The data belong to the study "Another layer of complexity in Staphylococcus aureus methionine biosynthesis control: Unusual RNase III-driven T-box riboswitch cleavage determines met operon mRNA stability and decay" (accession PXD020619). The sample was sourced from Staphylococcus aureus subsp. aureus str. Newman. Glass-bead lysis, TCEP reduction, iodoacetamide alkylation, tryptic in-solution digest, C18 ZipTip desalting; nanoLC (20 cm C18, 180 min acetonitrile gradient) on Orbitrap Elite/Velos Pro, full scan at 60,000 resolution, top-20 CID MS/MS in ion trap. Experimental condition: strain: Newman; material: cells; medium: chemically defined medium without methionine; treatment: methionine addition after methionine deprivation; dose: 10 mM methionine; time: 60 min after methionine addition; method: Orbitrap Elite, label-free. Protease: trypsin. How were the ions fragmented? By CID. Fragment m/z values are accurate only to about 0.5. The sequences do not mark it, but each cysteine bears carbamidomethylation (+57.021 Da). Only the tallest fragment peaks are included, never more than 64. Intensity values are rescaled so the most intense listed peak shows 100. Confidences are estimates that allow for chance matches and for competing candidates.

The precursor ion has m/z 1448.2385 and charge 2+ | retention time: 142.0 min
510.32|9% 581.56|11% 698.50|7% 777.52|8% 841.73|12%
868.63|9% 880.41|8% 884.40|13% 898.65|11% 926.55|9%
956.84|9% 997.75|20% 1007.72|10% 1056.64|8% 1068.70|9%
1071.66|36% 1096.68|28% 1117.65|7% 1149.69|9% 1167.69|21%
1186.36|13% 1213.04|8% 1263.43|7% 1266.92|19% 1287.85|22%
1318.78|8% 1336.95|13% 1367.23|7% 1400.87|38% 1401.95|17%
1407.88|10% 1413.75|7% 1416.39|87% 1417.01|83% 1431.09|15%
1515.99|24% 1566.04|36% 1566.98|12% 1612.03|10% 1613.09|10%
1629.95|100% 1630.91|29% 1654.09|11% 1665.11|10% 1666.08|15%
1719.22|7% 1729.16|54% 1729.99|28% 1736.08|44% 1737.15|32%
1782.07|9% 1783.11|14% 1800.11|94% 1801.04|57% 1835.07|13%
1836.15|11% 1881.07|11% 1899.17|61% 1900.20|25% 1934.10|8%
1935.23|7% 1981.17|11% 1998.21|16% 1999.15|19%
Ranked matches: {"IQEVEGLEVVAVNDLTDDDM[Oxidation]LAHLLK": "high, 99%"}
Modifications: oxidation on M20
Calculated monoisotopic mass: 2894.4583 Da
Precursor mass error: +1.4 ppm
Intensity explained: 60%
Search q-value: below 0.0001
Observed mass: 2894.462 Da
Residues the ladder does not order: I1-E3, V4-E8, T16-D17, M20-L21, A22-K26
Ions assigned: y5+ 581.56; y7+ 841.73; b8+ 898.65; y8+ 956.84; b9+ 997.75; a10+ 1068.70; y9+ 1071.66; b10+ 1096.68; b11+ 1167.69; y23++ 1263.43; b12+ 1266.92; y11+ 1287.85; y12+ 1400.87; y12+ 13C 1401.95; y13+ 1515.99; y14-H2O+ 1612.03; y14-H2O+ 13C 1613.09; y14+ 1629.95; y14+ 13C 1630.91; y15+ 1729.16; y15+ 13C 1729.99; y16-H2O+ 1782.07; y16-NH3+ 1783.11; y16+ 1800.11; y16+ 13C 1801.04; y17-H2O+ 1881.07; y17+ 1899.17; y17+ 13C 1900.20; y18-NH3+ 1981.17; y18+ 1998.21; y18+ 13C 1999.15